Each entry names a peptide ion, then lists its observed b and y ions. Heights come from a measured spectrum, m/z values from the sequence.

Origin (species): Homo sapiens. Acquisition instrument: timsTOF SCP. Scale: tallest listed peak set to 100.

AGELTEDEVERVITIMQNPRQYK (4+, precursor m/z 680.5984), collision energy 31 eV
- [258.108 100] "b3"
- [371.193 74] "b4"
- [472.240 23] "b5"
- [532.769 42] "y8 2+"
- [639.835 50] "y10 2+"
- [691.389 6] "y5"
- [805.432 6] "y6"
- [845.352 22] "b8"
- [933.490 29] "y7"
- [938.017 38] "y15 2+"
- [1064.531 27] "y8"
- [1124.573 17] "y18 2+"

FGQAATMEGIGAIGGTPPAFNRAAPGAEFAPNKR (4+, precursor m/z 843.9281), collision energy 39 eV
- [293.177 17] "y5 2+"
- [333.156 67] "b3"
- [404.193 100] "b4"
- [475.230 85] "b5"
- [495.262 25] "y9 2+"
- [514.310 40] "y4"
- [543.788 44] "y10 2+"
- [576.278 60] "b6"
- [579.307 37] "y11 2+"
- [585.347 48] "y5"
- [707.318 46] "b7"
- [732.415 50] "y6"
- [823.432 33] "y15 2+"
- [836.361 53] "b8"
- [858.950 56] "y16 2+"
- [861.458 19] "y7"
- [893.382 44] "b9"
- [907.476 41] "y17 2+"
- [932.495 23] "y8"
- [956.003 81] "y18 2+"
- [989.516 38] "y9"
- [1006.466 7] "b10"
- [1035.037 48] "y20 2+"
- [1063.488 24] "b11"
- [1063.548 38] "y21 2+"
- [1086.569 30] "y10"
- [1120.090 26] "y22 2+"
- [1134.525 21] "b12"
- [1157.606 34] "y11"
- [1192.594 24] "b25 2+"
- [1333.693 13] "y27 2+"

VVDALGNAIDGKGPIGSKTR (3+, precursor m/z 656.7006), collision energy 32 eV
- [314.171 66] "b3"
- [385.208 66] "b4"
- [472.288 43] "y9 2+"
- [498.292 28] "b5"
- [500.799 31] "y10 2+"
- [548.315 38] "y5"
- [555.314 32] "b6"
- [558.312 31] "y11 2+"
- [614.854 46] "y12 2+"
- [650.373 58] "y13 2+"
- [661.399 7] "y6"
- [707.394 55] "y14 2+"
- [735.905 100] "y15 2+"
- [740.394 15] "b8"
- [758.452 55] "y7"
- [792.447 18] "y16 2+"
- [815.473 32] "y8"
- [827.965 47] "y17 2+"
- [885.479 40] "y18 2+"
- [935.013 54] "y19 2+"
- [1000.590 38] "y10"

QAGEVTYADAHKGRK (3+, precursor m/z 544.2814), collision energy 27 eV
- [257.124 38] "b3"
- [313.198 20] "y5 2+"
- [348.717 25] "y6 2+"
- [360.235 65] "y3"
- [406.230 56] "y7 2+"
- [441.749 37] "y8 2+"
- [485.235 23] "b5"
- [488.330 41] "y4"
- [523.281 51] "y9 2+"
- [573.804 100] "y10 2+"
- [623.339 46] "y11 2+"
- [625.389 47] "y5"
- [696.426 15] "y6"
- [716.371 47] "y13 2+"
- [742.866 38] "b14 2+"
- [751.889 43] "y14 2+"
- [811.453 6] "y7"
- [882.490 15] "y8"
- [1045.554 18] "y9"
- [1146.601 30] "y10"